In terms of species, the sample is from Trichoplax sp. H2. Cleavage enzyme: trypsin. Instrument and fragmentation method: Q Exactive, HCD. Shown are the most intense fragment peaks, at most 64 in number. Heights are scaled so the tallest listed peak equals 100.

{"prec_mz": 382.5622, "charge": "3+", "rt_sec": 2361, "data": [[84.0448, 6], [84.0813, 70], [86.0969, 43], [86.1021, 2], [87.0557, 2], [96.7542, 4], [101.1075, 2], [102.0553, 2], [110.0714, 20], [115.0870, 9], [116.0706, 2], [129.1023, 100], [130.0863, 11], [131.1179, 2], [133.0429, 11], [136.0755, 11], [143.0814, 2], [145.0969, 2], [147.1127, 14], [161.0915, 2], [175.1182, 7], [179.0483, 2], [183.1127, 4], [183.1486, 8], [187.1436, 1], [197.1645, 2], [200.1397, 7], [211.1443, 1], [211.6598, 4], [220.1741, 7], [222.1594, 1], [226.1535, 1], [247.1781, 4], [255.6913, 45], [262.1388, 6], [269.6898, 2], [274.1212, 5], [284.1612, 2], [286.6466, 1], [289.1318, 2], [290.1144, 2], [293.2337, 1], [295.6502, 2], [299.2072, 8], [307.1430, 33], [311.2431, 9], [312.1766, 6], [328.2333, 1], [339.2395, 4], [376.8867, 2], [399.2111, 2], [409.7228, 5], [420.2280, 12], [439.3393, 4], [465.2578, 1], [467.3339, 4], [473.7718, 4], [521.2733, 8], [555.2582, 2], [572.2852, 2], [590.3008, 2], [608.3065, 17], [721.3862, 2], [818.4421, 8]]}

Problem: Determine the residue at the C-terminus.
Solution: Residue: lysine (K).

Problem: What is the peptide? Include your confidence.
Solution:
1. AKKPISTIC[+57.0215]K | high, 99%

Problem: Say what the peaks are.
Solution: 84.0813 is Imm-K-NH3 | 86.0969 is Imm-L/I | 101.1075 is Imm-K | 129.1023 is y1-H2O | 130.0863 is y1-NH3 | 133.0429 is Imm-C(cam) | 147.1127 is y1 | 183.1127 is b2-NH3 | 200.1397 is b2 | 269.6898 is b5++ | 289.1318 is y2-H2O | 290.1144 is y2-NH3 | 295.6502 is y5-H2O++ | 307.1430 is y2 | 328.2333 is b3 | 339.2395 is int KPI | 376.8867 is p-NH3+++ | 409.7228 is y7++ | 420.2280 is y3 | 465.2578 is y8-NH3++ | 467.3339 is int KKPI | 473.7718 is y8++ | 521.2733 is y4 | 590.3008 is y5-H2O | 608.3065 is y5 | 721.3862 is y6 | 818.4421 is y7

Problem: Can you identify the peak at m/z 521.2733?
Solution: Identity of m/z 521.2733: y4 - the last 4 residues (TICK), charge 1+.